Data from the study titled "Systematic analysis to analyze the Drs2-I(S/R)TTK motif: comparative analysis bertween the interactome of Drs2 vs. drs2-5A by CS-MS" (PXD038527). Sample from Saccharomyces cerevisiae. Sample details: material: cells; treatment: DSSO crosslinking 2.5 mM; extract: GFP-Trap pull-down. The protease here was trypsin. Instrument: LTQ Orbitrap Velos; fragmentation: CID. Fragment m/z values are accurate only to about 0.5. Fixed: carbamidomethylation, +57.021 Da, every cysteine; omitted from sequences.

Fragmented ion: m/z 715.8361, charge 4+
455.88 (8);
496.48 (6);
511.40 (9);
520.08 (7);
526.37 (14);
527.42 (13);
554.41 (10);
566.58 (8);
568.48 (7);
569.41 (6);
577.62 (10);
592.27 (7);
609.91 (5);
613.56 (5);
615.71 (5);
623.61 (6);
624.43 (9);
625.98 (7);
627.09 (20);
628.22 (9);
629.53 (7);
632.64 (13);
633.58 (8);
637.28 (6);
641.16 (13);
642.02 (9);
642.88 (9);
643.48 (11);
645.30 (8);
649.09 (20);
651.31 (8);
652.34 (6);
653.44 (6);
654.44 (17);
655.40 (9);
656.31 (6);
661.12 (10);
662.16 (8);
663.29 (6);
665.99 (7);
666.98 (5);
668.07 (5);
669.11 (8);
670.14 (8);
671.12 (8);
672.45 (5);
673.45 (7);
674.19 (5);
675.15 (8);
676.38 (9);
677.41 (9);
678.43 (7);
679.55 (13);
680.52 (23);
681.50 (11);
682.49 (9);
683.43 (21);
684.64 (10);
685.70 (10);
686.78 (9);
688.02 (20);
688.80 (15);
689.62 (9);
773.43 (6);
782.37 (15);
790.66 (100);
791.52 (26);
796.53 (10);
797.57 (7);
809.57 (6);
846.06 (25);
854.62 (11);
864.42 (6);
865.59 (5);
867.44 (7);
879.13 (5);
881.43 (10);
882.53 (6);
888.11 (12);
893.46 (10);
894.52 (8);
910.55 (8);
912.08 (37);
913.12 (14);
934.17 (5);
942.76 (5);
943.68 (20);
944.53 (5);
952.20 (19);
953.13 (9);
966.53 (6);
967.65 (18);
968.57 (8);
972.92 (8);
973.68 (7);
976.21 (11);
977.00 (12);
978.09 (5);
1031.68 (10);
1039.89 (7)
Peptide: LRQQQQQQDQPEQSEQPEQHQDK
Reliability: 0.99
Modified residues: none
Molecular formula: C115H182N40O46
Precursor neutral mass: 2859.315 Da
Fragment assignments:
y7 881.43
y11 2+ 677.41
y13 2+ 790.66
y14 2+ 854.62
y15 2+ 912.08
y16 2+ 976.21
b4 526.37
b5 654.44
b6 782.37
b7 910.55
y7 13C 882.53